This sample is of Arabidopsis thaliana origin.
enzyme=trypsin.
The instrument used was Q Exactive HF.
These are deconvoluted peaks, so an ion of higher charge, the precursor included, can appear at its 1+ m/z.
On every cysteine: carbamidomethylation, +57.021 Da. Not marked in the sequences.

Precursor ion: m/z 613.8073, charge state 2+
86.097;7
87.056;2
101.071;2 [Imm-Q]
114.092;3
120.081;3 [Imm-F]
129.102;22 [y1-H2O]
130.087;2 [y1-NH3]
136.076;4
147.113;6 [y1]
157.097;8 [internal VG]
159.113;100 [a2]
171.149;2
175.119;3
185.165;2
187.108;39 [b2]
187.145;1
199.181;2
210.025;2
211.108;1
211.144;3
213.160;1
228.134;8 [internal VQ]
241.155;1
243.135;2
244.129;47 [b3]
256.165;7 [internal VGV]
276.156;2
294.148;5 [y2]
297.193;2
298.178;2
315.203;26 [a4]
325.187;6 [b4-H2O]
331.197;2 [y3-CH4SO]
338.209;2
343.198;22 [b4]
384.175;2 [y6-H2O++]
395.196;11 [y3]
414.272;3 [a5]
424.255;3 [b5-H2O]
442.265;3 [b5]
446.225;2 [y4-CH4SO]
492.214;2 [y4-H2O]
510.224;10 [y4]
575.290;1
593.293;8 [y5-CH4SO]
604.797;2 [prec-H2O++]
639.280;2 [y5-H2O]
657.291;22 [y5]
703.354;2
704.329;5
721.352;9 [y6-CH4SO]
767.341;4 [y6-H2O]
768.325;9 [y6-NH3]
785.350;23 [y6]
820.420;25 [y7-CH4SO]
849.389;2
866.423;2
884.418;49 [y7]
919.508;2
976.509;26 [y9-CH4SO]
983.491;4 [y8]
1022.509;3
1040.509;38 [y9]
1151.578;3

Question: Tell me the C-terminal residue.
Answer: Lysine (K).

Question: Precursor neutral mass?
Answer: 1225.600 Da. Working: subtract the proton mass 1.00728 from the m/z, then multiply by 2.

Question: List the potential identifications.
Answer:
1. SVGVVQFDTM[+15.9949]K (0.99)